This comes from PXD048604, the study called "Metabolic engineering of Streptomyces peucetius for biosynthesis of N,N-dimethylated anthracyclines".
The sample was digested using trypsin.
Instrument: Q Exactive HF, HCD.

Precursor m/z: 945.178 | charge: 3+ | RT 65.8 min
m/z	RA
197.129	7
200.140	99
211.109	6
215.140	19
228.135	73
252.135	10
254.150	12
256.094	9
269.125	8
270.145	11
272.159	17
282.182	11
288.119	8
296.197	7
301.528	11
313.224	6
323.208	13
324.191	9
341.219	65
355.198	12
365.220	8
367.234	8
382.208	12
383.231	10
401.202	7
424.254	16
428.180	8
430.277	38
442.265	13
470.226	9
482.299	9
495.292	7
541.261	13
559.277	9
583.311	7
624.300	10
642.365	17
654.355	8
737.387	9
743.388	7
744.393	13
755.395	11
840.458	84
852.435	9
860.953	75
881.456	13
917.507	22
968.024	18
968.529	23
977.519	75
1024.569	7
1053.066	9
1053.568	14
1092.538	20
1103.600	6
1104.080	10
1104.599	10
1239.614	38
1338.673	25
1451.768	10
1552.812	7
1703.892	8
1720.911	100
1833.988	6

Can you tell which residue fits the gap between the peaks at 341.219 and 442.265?
The gap amounts to 101.046; the matching residue is threonine (T) at residue mass 101.048.

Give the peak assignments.
y4: 430.277
y6 +PD: 642.365
y8 +PT: 840.458
y9 +H: 977.519
y10 +D: 1092.538
y11 +F: 1239.614
y12 +V: 1338.673
y13 +L: 1451.768
y14 +T: 1552.812
y16 +PA: 1720.911
y16(2+): 860.953
y17 +L: 1833.988
y17(2+): 917.507
y18(2+) +T: 968.024
y19(2+) +L: 1024.569
y20(2+) +G: 1053.066
y21(2+) +T: 1103.600
b2 +NL: 228.135
b3 +L: 341.219
b4 +T: 442.265
y16-17: 1703.892
y16-17(2+): 852.435
b2-17: 211.109
b3-18: 323.208
b3-17: 324.191
b4-18: 424.254
b5-18: 495.292
a2: 200.140
a3: 313.224
internal-LT-18: 197.129
internal-LT: 215.140
internal-PAT-18: 252.135
internal-TGL-18: 254.150
internal-PAT: 270.145
internal-TGL: 272.159
internal-LPA: 282.182
internal-TAD: 288.119
internal-TLPA: 383.231
internal-LTAD: 401.202
internal-PATLV: 482.299
y18(2+) 13C: 968.529
y20(2+) 13C: 1053.568

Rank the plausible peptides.
NLLTADTGLTLPATLVFDHPTPDAIAR (confidence 0.99)